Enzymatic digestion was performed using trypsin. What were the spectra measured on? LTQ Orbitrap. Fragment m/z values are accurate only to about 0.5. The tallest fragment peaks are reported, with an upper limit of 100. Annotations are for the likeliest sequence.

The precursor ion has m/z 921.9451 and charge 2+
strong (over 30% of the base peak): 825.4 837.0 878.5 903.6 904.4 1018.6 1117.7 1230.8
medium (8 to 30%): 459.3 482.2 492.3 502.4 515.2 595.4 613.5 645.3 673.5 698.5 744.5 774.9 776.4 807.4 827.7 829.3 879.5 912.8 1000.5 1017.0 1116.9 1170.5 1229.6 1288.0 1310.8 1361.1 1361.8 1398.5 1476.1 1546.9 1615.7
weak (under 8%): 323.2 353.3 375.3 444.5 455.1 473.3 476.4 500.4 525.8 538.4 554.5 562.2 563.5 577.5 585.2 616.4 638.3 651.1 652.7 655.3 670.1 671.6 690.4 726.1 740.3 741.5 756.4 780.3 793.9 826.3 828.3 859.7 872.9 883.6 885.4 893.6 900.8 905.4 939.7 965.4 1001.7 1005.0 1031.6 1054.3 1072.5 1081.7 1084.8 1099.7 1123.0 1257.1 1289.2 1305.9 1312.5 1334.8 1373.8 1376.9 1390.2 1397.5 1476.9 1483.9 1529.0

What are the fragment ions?
y5 (515.2), y6 (616.4), y7 (673.5), y8 (744.5), y9 (904.4), y10 (1018.6), y11 (1117.7), y12 (1230.8), y13 (1361.8), y16^2 (837.0), b5 (482.2), b6 (613.5), b8 (825.4), b9 (939.7), b11 (1170.5), b15 (1546.9), y10-H2O (1000.5), b6-H2O (595.4), b8-H2O (807.4), b10-H2O (1081.7), b13-H2O (1310.8), b16-H2O (1615.7), a7 (698.5), precursor-H2O^2 (912.8), b8 isotope (826.3), y9 isotope (905.4)

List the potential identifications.
- LGPVDMLVNC(cam)AGTSMSGK(+6): 99%

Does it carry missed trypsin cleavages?
No.

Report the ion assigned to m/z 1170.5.
Ion b11 is the peak at m/z 1170.5: the first 11 residues (LGPVDMLVNCA), charge 1+.

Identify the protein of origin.
3-ketodihydrosphingosine reductase (Kdsr, Q6GV12), residues 112 to 129.

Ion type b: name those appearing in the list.
b5, b6, b8, b9, b11 and b15.